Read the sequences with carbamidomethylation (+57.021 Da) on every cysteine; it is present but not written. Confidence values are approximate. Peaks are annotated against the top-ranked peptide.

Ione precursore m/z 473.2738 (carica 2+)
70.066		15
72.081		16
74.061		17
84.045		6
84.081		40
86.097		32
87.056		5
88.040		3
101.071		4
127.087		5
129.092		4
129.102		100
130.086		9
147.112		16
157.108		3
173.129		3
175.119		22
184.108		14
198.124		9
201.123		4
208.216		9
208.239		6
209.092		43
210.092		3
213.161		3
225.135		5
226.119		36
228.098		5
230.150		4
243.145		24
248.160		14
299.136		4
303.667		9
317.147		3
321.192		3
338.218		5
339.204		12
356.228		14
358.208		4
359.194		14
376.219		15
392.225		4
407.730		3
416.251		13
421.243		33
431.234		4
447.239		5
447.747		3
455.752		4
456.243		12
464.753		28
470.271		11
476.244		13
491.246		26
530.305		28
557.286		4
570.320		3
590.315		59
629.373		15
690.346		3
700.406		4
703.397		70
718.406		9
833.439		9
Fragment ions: y1 +K 147.112, y2 +T 248.160, y3 +Q 376.219, y4 +D 491.246, y5 +V 590.315, y6 +L 703.397, y7^2 +K 416.251, b2 +NK 243.145, b3 +L 356.228, b5 +VD 570.320, y1-18 129.102, y1-17 130.086, y2-18 230.150, y3-18 358.208, y3-17 359.194, b2-18 225.135, b2-17 226.119, b3-18 338.218, b3-17 339.204, a1 87.056, p-17^2 464.753, int. LV 213.161, int. LVDQ 456.243, imm. V 72.081, imm. T 74.061, imm. Q-17 84.045, imm. K-17 84.081, imm. L/I 86.097, imm. D 88.040, imm. Q 101.071
Matches:
1) NKLVDQTK: 99%
Modifications: none
Formula: C40H72N12O14
Mass error: +4.2 ppm
Share of listed intensity explained: 66%
Backbone bonds with an ion: 7 of 7
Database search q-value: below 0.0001
From protein: Ketol-acid reductoisomerase (NADP(+)) (ilvC, A0AA89CFM9)
Location: 330-337
Observed mass: 944.533 Da

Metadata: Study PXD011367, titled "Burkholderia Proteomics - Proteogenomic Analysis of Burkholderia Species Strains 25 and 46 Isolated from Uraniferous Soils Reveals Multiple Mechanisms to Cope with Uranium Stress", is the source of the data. The sample under study is from Burkholderia sp. H5.7(2011). Conditions of this sample: strain: SRS-46; genome: SAMN08567954; material: cells; treatment: uranyl nitrate; dose: 1000 µM uranium; time: 1 day; medium: 4 M medium with 0.04% yeast extract. Digestion: trypsin. What were the spectra measured on? Q Exactive.